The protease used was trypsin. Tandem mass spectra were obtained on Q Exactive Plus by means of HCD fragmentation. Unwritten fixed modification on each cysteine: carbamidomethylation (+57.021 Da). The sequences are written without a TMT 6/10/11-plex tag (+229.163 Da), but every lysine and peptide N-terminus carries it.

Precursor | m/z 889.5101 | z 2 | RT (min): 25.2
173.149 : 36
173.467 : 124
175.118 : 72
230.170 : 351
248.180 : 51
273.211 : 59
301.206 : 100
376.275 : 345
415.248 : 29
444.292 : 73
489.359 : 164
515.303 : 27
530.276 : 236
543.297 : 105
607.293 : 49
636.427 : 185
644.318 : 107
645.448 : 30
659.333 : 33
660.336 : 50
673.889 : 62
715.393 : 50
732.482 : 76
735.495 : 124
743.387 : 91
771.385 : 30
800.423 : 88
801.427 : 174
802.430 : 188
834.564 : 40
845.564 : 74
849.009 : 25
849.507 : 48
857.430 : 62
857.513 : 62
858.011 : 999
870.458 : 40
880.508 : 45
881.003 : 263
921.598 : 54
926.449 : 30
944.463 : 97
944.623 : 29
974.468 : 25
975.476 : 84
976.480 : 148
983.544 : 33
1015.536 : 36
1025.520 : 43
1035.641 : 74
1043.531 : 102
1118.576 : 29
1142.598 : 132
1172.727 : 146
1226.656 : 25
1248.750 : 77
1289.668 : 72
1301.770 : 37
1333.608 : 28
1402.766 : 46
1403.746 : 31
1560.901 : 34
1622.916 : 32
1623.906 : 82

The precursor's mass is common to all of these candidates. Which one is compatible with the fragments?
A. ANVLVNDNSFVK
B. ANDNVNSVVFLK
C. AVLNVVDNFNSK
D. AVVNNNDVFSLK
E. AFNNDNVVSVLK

B. Count the b and y ions that match: 4 for A, 18 for B, 3 for C, 5 for D and 5 for E.

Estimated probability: 99%
Explained peaks:
y1 +K	376.275
y2 +L	489.359
y3 +F	636.427
y4 +V	735.495
y5 +V	834.564
y6 +S	921.598
y7 +N	1035.641
y9 +NV	1248.750
b1 +A	301.206
b2 +N	415.248
b3 +D	530.276
b4 +N	644.318
b5 +V	743.387
b6 +N	857.430
b7 +S	944.463
b8 +V	1043.531
b9 +V	1142.598
b10 +F	1289.668
b7-18	926.449
b8-18	1025.520
a1	273.211
a5	715.393
a8	1015.536
precursor-18^2	880.508
precursor-17^2	881.003
whole tag	230.170